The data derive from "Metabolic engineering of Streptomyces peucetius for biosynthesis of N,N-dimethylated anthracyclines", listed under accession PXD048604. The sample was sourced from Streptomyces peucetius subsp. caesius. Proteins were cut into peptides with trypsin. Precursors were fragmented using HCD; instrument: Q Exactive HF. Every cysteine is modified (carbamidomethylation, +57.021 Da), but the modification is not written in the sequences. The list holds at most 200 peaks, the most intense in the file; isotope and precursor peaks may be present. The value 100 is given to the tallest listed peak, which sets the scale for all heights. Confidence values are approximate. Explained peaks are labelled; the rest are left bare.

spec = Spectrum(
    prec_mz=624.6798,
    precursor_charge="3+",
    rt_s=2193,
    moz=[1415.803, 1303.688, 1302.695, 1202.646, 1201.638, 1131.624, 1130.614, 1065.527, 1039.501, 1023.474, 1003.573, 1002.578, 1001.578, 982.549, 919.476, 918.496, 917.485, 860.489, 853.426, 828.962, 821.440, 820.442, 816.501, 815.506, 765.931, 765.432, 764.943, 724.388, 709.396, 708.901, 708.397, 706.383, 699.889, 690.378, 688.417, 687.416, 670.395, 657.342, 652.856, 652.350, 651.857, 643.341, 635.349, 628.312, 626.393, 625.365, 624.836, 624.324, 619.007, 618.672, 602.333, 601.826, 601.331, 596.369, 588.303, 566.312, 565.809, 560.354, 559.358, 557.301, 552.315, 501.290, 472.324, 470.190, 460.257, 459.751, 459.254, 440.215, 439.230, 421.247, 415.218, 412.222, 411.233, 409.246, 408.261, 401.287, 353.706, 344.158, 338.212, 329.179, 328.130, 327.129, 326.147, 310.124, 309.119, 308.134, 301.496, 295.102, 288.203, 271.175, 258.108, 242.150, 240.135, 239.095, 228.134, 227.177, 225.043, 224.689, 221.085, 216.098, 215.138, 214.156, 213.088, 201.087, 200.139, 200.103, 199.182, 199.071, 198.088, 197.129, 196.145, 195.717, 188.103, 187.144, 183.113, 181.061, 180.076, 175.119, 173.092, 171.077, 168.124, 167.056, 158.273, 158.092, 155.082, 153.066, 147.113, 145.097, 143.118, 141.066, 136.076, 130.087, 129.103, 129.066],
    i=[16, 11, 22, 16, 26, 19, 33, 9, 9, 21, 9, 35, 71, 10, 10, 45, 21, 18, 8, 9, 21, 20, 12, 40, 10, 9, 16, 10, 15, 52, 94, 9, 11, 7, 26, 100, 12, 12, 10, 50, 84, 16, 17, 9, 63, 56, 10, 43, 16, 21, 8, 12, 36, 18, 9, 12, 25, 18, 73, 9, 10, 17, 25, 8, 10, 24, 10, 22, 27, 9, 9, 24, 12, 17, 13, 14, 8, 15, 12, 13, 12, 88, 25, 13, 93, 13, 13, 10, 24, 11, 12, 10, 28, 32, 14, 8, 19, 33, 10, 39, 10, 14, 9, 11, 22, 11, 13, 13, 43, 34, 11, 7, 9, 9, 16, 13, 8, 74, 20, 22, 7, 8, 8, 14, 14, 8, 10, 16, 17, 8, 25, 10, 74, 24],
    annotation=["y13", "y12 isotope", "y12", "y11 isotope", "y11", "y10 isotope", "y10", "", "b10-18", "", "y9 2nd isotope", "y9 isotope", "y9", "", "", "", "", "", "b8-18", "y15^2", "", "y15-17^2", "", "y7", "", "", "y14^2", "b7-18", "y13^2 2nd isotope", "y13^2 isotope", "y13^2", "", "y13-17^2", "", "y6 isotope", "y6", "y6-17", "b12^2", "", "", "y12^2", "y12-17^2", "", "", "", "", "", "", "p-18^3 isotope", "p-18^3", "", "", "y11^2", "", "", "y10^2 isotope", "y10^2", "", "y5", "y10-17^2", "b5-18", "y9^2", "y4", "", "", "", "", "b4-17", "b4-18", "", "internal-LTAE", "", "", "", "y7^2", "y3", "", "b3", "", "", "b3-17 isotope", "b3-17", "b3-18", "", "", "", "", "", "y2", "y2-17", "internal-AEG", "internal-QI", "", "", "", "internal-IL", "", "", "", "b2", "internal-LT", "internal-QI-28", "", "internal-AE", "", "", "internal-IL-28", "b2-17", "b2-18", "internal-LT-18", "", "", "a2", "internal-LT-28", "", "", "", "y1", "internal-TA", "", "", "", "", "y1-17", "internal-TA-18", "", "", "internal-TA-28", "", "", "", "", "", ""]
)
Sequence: QSQILTAEGEKQSAILR (99%)
Mods: none
Elemental formula: C79H138N24O28
Theoretical neutral mass: 1871.0112 Da
Mass error: +3.4 ppm
Share of listed intensity explained: 57%
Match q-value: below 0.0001
Source protein: SPFH/Band 7/PHB domain protein (OGH68_07795, A0ABY6I319)
Organism: Streptomyces peucetius
Neutral mass: 1871.018 Da